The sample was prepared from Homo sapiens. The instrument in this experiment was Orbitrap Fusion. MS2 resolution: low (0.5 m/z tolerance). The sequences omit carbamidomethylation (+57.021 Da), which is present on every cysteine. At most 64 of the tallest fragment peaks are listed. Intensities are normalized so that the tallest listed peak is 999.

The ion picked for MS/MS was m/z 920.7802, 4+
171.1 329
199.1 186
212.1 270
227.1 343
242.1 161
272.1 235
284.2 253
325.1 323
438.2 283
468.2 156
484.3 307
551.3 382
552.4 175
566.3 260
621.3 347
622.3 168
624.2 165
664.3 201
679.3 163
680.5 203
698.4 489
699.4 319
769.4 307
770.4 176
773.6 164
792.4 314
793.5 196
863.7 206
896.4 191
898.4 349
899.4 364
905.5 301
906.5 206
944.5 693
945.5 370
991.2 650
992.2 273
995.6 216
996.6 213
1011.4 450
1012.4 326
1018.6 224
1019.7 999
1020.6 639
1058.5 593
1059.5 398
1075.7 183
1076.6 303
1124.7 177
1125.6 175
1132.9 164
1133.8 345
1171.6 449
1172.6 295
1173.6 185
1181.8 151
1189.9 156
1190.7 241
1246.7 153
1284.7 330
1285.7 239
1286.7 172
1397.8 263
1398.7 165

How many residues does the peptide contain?
Number of residues: 36.

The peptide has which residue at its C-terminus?
Lysine, i.e. K.

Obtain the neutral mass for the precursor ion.
Mass (neutral) 3679.092 Da, computed as (m/z − 1.00728) × 4.

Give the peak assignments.
212.1,y2
484.3,y6
621.3,y7
944.5,y10
1058.5,y11
1171.6,y12
1284.7,y13
1397.8,y14
899.4,y18++
991.2,y20++
1019.7,y21++
1076.6,y22++
171.1,b2
284.2,b3
1075.7,b10
1189.9,b23-H2O++ or y24++
622.3,y7 isotope
945.5,y10 isotope
1059.5,y11 isotope
1172.6,y12 isotope
1285.7,y13 isotope
1398.7,y14 isotope

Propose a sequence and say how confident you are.
- GLLPEPNILQLLNNLGPSASLQLLLNPLLHGSAGGK[+8.0142], 99%

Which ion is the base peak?
For m/z 1019.7, the assignment is y21++: the last 21 residues (GPSASLQLLLNPLLHGSAGGK), charge 2+.

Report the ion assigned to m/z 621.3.
Ion: y7. m/z: 621.3. Corresponds to the last 7 residues (HGSAGGK), charge 1+.